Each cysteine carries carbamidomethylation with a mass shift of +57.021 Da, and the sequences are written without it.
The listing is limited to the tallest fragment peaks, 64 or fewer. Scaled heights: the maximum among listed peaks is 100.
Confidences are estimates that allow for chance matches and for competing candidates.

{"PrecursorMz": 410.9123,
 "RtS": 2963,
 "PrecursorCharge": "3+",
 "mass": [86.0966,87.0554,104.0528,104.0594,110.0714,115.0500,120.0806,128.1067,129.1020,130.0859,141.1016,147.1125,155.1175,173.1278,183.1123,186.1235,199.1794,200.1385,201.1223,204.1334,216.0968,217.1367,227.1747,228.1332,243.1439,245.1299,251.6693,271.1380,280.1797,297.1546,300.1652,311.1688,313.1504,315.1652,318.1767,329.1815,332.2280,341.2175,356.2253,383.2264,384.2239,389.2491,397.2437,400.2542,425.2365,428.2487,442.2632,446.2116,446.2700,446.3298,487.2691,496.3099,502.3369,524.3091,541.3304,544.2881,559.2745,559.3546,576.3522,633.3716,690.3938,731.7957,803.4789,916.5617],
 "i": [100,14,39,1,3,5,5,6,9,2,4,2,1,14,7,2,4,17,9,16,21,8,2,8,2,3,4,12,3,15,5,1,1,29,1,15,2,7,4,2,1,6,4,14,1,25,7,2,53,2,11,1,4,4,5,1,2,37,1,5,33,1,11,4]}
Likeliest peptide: VTNLLMLK(+114.04)GK
Estimated confidence: 0.80
Runners-up: VTNILMLK(+114.04)GK, 0.15
Peak annotations, assuming the first: [(147.1125, "y1"), (204.1334, "y2"), (446.2700, "y3"), (559.3546, "y4"), (280.1797, "y4++"), (690.3938, "y5"), (803.4789, "y6"), (916.5617, "y7"), (201.1223, "b2"), (315.1652, "b3"), (428.2487, "b4"), (541.3304, "b5"), (129.1020, "y1-H2O"), (130.0859, "y1-NH3"), (186.1235, "y2-H2O"), (183.1123, "b2-H2O"), (297.1546, "b3-H2O"), (524.3091, "b5-NH3"), (173.1278, "a2"), (400.2542, "a4"), (199.1794, "int(LL-CO)"), (200.1385, "int(NL-CO)"), (216.0968, "int(TN)"), (217.1367, "int(LM-CO)"), (227.1747, "int(LL)"), (228.1332, "int(NL)"), (245.1299, "int(LM)"), (300.1652, "int(K(+114.04)G)"), (311.1688, "int(TNL-H2O)"), (329.1815, "int(TNL)"), (341.2175, "int(NLL)"), (356.2253, "int(LK(+114.04))"), (442.2632, "int(TNLL)"), (487.2691, "int(MLK(+114.04))"), (544.2881, "int(MLK(+114.04)G)"), (86.0966, "imm. L/I"), (87.0554, "imm. N"), (104.0528, "imm. M")]

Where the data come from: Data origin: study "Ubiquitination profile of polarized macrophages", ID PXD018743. Sample origin: Mus musculus. Experimental condition: material: macrophages; treatment: interleukin-4; extract: K-ε-GG ubiquitin remnant peptide enrichment. Proteins were cut into peptides with trypsin. Instrument: Q Exactive (fragmentation by HCD).